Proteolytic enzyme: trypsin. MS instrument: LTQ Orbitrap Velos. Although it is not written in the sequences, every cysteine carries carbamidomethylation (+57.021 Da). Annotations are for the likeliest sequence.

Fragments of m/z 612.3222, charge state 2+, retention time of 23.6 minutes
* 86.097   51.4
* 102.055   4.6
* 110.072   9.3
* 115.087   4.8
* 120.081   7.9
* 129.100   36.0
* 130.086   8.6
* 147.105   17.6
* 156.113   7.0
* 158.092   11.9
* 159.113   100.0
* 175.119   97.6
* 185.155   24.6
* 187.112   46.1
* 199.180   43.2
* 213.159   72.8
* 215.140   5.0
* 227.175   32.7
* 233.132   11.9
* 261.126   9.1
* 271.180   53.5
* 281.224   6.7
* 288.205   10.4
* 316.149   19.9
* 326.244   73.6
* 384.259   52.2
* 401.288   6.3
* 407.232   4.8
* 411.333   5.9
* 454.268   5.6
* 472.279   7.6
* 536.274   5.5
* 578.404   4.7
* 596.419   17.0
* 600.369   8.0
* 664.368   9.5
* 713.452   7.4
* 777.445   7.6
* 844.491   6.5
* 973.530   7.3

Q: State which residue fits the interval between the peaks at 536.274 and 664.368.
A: Observed 128.094, residue mass 128.095, matched to lysine (K).

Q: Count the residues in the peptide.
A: 10 residues.

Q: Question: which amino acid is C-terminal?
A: Lysine, symbol K.

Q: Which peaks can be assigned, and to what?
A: 407.232 [y3]; 536.274 [y4]; 664.368 [y5]; 777.445 [y6]; 316.149 [b3]; 130.086 [y1-NH3]; 472.279 [y4-CH4SO]; 600.369 [y5-CH4SO]; 713.452 [y6-CH4SO]; 844.491 [y7-CH4SO]; 973.530 [y8-CH4SO]; 159.113 [a2]; 86.097 [Imm-L/I]; 102.055 [Imm-E]

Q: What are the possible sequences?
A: SVEMLKEM[+15.9949]IK, probability 0.99

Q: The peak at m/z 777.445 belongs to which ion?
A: You are looking at y6 at m/z 777.445, which corresponds to the last 6 residues (LKEMIK), charge 1+.